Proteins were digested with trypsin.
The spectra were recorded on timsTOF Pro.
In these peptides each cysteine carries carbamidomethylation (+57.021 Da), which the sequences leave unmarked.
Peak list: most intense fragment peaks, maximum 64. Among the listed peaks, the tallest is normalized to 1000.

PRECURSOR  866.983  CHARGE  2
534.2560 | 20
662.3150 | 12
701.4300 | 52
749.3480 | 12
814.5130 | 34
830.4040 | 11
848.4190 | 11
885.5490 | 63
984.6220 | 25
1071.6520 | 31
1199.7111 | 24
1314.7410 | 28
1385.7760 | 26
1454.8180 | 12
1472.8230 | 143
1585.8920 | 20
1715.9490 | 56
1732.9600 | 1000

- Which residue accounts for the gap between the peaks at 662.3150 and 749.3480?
  A gap of 87.0330 fits serine (S), residue mass 87.0320.

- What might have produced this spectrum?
  1. FISADQSVALGELVKR	0.99

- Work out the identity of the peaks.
  701.4300	y6
814.5130	y7
885.5490	y8
984.6220	y9
1071.6520	y10
1199.7111	y11
1314.7410	y12
1385.7760	y13
1585.8920	y15
534.2560	b5
662.3150	b6
749.3480	b7
848.4190	b8
830.4040	b8-H2O
1732.9600	p

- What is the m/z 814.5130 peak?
  m/z 814.5130 is assigned as y7, that is, the last 7 residues (LGELVKR), charge 1+.

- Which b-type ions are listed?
  b5, b6, b7 and b8.

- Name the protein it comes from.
  Heat shock 70 kDa protein 12A (Hspa12a, Q8K0U4), residues 571 to 586.